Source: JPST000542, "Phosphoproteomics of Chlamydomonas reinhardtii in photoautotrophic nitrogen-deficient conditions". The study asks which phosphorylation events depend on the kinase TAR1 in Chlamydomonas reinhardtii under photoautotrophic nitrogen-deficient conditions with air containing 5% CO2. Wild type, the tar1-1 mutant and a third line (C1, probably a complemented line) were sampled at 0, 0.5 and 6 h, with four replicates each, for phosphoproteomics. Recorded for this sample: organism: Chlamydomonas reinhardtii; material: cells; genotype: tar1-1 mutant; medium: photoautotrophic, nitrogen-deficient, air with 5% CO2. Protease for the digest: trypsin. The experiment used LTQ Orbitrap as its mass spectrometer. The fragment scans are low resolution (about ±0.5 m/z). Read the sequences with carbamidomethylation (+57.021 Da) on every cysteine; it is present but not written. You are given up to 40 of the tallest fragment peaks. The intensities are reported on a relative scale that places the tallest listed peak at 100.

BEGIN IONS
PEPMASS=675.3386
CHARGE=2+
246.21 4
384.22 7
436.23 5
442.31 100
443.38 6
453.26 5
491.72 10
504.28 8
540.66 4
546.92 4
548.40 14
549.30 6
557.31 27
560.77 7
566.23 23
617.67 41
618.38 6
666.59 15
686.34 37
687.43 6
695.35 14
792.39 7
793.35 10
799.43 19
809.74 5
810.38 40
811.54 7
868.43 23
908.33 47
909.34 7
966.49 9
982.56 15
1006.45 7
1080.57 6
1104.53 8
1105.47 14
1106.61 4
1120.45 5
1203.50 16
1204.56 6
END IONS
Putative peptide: VGLNS[Phospho]IEDPVVK
How sure: 0.99
Molecular formula: C56H97N14O22P | Matched intensity: 85% | Bonds covered: 8 of 11
Fragment assignments: y2 = 246.21 | y4 = 442.31 | y5 = 557.31 | y6 = 686.34 | y7 = 799.43 | y8 = 966.49 | y9 = 1080.57 | y9++ = 540.66 | b4 = 384.22 | b7 = 793.35 | b8 = 908.33 | b10 = 1104.53 | b11 = 1203.50 | y8-H3PO4 = 868.43 | y9-H3PO4 = 982.56 | y9-H3PO4++ = 491.72 | y10-H3PO4++ = 548.40 | b5-H3PO4 = 453.26 | b6-H3PO4 = 566.23 | b7-H3PO4 = 695.35 | b8-H3PO4 = 810.38 | b10-H3PO4 = 1006.45 | b11-H3PO4 = 1105.47 | precursor-H2O++ = 666.59 | y4 isotope = 443.38 | y6 isotope = 687.43 | b8-H3PO4 isotope = 811.54 | b8 isotope = 909.34 | b11-H3PO4 isotope = 1106.61 | b11 isotope = 1204.56